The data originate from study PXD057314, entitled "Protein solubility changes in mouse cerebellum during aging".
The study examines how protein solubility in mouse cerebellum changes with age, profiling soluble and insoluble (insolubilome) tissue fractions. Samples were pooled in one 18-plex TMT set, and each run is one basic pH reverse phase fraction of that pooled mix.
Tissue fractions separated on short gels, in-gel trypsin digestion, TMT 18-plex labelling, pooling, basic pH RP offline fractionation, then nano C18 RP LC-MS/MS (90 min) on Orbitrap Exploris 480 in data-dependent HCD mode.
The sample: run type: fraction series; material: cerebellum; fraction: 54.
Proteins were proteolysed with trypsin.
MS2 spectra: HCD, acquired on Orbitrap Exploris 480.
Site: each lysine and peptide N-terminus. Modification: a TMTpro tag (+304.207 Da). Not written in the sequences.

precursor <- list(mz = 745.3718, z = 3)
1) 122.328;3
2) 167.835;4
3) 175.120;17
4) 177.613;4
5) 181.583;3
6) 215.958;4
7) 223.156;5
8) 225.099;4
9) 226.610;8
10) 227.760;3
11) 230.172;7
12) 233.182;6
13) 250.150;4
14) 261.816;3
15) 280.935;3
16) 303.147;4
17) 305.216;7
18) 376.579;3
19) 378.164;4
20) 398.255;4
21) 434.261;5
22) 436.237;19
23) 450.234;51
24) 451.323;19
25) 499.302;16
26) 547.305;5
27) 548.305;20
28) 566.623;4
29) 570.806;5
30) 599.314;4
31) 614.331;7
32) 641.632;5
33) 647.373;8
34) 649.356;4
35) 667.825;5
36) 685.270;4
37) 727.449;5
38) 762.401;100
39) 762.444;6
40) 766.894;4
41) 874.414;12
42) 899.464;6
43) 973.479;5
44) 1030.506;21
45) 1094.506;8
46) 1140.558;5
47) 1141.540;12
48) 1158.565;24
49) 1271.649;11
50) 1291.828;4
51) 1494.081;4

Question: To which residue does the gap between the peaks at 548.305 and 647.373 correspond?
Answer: That is a gap of 99.068, so it matches valine (V) (residue mass 99.068).

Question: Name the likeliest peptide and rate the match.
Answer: ENVDHIQGVM[Oxidation]EDMQLR
Chance of being right: 95%

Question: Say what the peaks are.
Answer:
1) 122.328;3 ?
2) 167.835;4 ?
3) 175.120;17 y1
4) 177.613;4 ?
5) 181.583;3 ?
6) 215.958;4 ?
7) 223.156;5 ?
8) 225.099;4 ?
9) 226.610;8 ?
10) 227.760;3 ?
11) 230.172;7 ?
12) 233.182;6 ?
13) 250.150;4 ?
14) 261.816;3 ?
15) 280.935;3 ?
16) 303.147;4 ?
17) 305.216;7 intact tag
18) 376.579;3 ?
19) 378.164;4 ?
20) 398.255;4 y3-H2O
21) 434.261;5 b1
22) 436.237;19 int(HIQG)
23) 450.234;51 b5^2
24) 451.323;19 ?
25) 499.302;16 ?
26) 547.305;5 y4
27) 548.305;20 b2
28) 566.623;4 ?
29) 570.806;5 b7^2
30) 599.314;4 b8^2
31) 614.331;7 ?
32) 641.632;5 ?
33) 647.373;8 b3
34) 649.356;4 ?
35) 667.825;5 ?
36) 685.270;4 ?
37) 727.449;5 ?
38) 762.401;100 b4
39) 762.444;6 ?
40) 766.894;4 ?
41) 874.414;12 y7-CH4SO
42) 899.464;6 b5
43) 973.479;5 y8-CH4SO
44) 1030.506;21 b15^2
45) 1094.506;8 y9
46) 1140.558;5 ?
47) 1141.540;12 ?
48) 1158.565;24 y10-CH4SO
49) 1271.649;11 y11-CH4SO
50) 1291.828;4 ?
51) 1494.081;4 ?

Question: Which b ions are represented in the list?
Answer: b1, b2, b3, b4, b5, b7, b8 and b15.

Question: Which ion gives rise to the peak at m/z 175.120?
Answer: Ion y1 is the peak at m/z 175.120: the last residue (R), charge 1+.

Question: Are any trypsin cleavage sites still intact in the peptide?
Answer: No.